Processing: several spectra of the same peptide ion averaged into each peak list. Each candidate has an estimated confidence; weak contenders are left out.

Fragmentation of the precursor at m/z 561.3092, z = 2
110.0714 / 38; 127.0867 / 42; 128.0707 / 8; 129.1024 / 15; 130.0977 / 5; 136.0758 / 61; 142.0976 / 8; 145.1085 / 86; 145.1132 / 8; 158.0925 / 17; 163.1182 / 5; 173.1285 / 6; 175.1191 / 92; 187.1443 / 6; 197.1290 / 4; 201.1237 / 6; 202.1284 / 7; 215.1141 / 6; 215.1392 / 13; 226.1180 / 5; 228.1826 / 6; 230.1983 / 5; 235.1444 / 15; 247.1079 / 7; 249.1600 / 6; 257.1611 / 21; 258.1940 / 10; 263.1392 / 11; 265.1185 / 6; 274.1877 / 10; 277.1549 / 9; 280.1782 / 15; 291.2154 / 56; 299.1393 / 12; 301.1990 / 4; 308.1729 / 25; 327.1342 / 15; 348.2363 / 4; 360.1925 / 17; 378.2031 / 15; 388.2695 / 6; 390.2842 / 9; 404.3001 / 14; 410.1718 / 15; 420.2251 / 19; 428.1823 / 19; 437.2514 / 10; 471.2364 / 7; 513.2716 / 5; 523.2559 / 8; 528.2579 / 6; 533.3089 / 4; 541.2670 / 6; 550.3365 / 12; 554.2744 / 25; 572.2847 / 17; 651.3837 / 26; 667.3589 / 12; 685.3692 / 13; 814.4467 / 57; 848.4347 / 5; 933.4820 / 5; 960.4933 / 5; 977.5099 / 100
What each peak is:
175.1191 → y1
145.1085 → whole tag
136.0758 → imm(Y)
814.4467 → y6
651.3837 → y5
308.1729 → b1
554.2744 → b3-H2O
257.1611 → y2-NH3
420.2251 → y3-NH3
158.0925 → y1-NH3
572.2847 → b3
360.1925 → int(YTL-H2O)
235.1444 → int(YV-CO)
280.1782 → a1
378.2031 → int(YTL)
215.1392 → int(TL)
685.3692 → b4
550.3365 → y4
667.3589 → b4-H2O
263.1392 → int(YV)
437.2514 → y3
274.1877 → y2
277.1549 → int(LY)
471.2364 → b2
247.1079 → int(YT-H2O)
265.1185 → int(YT)
541.2670 → int(YTLY)
249.1600 → int(LY-CO)
187.1443 → int(TL-CO)
848.4347 → b5
197.1290 → int(TL-H2O)
533.3089 → y4-NH3
Top hit: [+144.1021]-YYTLYVR
ID confidence: very high, 99%
Modified residues: an iTRAQ 4-plex tag on the N-terminus | Elemental formula: C52[13C]3H80N11[15N]O13 | Monoisotopic mass: 1120.6039 Da | Stretches of unproven order: none

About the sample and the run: This one is from Plasmodium falciparum. These are HCD spectra.